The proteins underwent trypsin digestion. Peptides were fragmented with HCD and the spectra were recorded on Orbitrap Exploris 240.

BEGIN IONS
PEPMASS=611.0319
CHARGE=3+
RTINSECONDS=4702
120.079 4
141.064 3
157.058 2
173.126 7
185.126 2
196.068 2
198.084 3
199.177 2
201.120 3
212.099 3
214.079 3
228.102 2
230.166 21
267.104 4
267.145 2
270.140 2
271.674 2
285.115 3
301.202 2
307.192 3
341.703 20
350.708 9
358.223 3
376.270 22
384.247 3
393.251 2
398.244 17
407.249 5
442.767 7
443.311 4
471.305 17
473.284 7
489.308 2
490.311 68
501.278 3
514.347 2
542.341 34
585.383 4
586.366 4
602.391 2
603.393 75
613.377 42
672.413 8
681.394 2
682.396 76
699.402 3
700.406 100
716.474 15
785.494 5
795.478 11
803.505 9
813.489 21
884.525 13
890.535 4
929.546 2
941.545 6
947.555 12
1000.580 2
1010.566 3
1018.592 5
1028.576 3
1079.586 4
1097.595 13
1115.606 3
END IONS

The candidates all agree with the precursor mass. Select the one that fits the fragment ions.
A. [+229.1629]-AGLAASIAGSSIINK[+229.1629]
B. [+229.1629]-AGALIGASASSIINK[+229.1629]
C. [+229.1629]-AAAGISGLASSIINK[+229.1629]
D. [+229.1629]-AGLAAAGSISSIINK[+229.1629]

A, which is [+229.1629]-AGLAASIAGSSIINK[+229.1629]. b and y ions matched: 19 for A, 12 for B, 12 for C and 14 for D.

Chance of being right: 0.99
Fragment assignments:
376.270: y(1)
490.311: y(2)
603.393: y(3)
716.474: y(4)
803.505: y(5)
890.535: y(6)
947.555: y(7)
1018.592: y(8)
301.202: b(1)
358.223: b(2)
471.305: b(3)
542.341: b(4)
613.377: b(5)
700.406: b(6)
813.489: b(7)
884.525: b(8)
941.545: b(9)
1028.576: b(10)
1115.606: b(11)
473.284: y(2)-NH3
585.383: y(3)-H2O
586.366: y(3)-NH3
785.494: y(5)-H2O
393.251: y(5)-H2O++
929.546: y(7)-H2O
1000.580: y(8)-H2O
682.396: b(6)-H2O
795.478: b(7)-H2O
1010.566: b(10)-H2O
1097.595: b(11)-H2O
443.311: a(3)
514.347: a(4)
672.413: a(6)
173.126: int(SI-CO)
185.126: int(LA)
201.120: int(SI)
230.166: tag ion